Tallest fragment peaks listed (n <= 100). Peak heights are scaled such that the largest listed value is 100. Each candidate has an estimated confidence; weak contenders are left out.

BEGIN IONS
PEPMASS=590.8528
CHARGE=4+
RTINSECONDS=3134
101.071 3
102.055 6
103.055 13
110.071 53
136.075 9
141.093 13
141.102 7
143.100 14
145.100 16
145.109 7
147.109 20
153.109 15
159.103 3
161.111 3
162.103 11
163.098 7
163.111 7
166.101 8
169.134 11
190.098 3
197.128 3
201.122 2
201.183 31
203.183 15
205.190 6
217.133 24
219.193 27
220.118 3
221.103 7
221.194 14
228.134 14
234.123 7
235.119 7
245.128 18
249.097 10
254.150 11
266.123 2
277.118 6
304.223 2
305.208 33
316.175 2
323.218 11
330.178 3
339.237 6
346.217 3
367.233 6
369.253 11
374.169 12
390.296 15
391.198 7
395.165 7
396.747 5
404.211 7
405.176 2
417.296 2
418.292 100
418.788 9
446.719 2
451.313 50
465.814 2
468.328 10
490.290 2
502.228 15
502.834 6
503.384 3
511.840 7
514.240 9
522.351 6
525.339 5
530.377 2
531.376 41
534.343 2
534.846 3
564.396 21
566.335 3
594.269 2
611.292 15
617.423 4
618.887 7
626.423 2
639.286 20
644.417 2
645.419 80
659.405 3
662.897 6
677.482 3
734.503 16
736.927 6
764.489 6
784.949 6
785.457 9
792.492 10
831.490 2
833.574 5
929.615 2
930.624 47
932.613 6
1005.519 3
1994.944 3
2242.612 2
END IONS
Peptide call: (+304.21)-ILNFPFEQHPVGILK(+304.21)
Conf.: very high, 99%
Modified residues: an iTRAQ 8-plex tag on the N-terminus and an iTRAQ 8-plex tag on K15
Molecular formula: C99[13C]14H178N26[15N]2O26
Explained intensity: 60%
Bond coverage: 12 of 14
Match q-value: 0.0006
Order not shown by the fragments: P5-F6, E7-Q8
Peak labels:
  451.313 y1 +K(+304.21)
  564.396 y2 +L
  677.482 y3 +I
  734.503 y4 +G
  833.574 y5 +V
  417.296 y5^2
  930.624 y6 +P
  465.814 y6^2
  534.343 y7^2 +H
  662.897 y9^2 +EQ
  784.949 y11^2 +PF
  418.292 b1 +(+304.21)-I
  531.376 b2 +L
  645.419 b3 +N
  792.492 b4 +F
  390.296 a1
  503.384 a2
  617.423 a3
  764.489 a4
  169.134 int PV-28
  197.128 int PV
  217.133 int FP-28
  228.134 int LN
  235.119 int HP
  245.128 int FP
  254.150 int PVG
  266.123 int QH
  277.118 int FE
  367.233 int PVGI
  374.169 int PFE
  395.165 int EQH
  405.176 int FEQ
  502.228 int PFEQ
  639.286 int PFEQH
  101.071 immonium Q
  102.055 immonium E
  110.071 immonium H
  305.208 cleaved tag
  534.846 y7^2 M+1
  785.457 y11^2 M+1

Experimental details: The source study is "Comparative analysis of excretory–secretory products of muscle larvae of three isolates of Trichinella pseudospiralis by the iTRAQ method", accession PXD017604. The sample under study is from Trichinella pseudospiralis. Sample conditions: material: excretory-secretory products of muscle larvae; time: muscle larva stage; isolates mixed: USA, Australia, Russia (2 channels each). Digestion enzyme: trypsin. For these measurements the instrument was Q Exactive.